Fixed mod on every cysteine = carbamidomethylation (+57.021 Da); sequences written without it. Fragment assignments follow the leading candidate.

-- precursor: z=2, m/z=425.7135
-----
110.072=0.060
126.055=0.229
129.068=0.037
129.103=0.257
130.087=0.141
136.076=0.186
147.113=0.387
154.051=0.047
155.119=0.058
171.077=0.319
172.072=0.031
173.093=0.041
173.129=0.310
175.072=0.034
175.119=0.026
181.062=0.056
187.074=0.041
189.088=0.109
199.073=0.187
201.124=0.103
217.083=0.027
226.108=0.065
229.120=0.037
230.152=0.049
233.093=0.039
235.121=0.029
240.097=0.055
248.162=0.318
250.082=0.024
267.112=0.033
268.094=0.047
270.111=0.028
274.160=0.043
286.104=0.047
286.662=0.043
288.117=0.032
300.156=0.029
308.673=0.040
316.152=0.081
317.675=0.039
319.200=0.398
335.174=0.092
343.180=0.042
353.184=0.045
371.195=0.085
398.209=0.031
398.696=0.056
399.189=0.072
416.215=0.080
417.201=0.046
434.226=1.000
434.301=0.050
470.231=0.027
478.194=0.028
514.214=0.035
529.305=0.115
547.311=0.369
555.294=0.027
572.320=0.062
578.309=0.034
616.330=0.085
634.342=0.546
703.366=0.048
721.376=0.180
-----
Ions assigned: y4 = 434.226; y6 = 634.342; y3 = 319.200; y1 = 147.113; y5 = 547.311; y2 = 248.162; int(SL-CO) = 173.129; y1-H2O = 129.103; b2-H2O = 199.073; y7 = 721.376; y1-NH3 = 130.087; y5-H2O = 529.305; a2 = 189.088; int(SL) = 201.124; y6-H2O = 616.330; int(SLD) = 316.152; y4-H2O = 416.215; b4-H2O = 399.189; y2-H2O = 230.152; y7-H2O = 703.366; b3-H2O = 286.104; b4 = 417.201; y5^2+ = 274.160; int(AT) = 173.093; int(DA) = 187.074; y6-H2O^2+ = 308.673; y6^2+ = 317.675; int(LD) = 229.120; b5-H2O = 514.214; int(SS) = 175.072; int(LDA) = 300.156; b2 = 217.083
What it could be:
1) ESSLDATK (99%)
Mods: none; Calculated mass: 849.4080 Da; Backbone bonds with an ion: 7 of 7; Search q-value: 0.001; Protein: Fibrillin-1 isoform X1 (FBN1, A0ABM5EYF8); Protein positions: 884-891; Species: Pogona vitticeps; Measured neutral mass: 849.412 Da

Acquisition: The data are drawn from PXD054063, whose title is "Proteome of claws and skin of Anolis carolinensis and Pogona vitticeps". Species in the dataset: Anolis carolinensis and Pogona vitticeps. Sample conditions: material: back skin. The peptides come from proteins digested with trypsin. Tandem mass spectra were obtained on Orbitrap Exploris 480 by means of HCD fragmentation.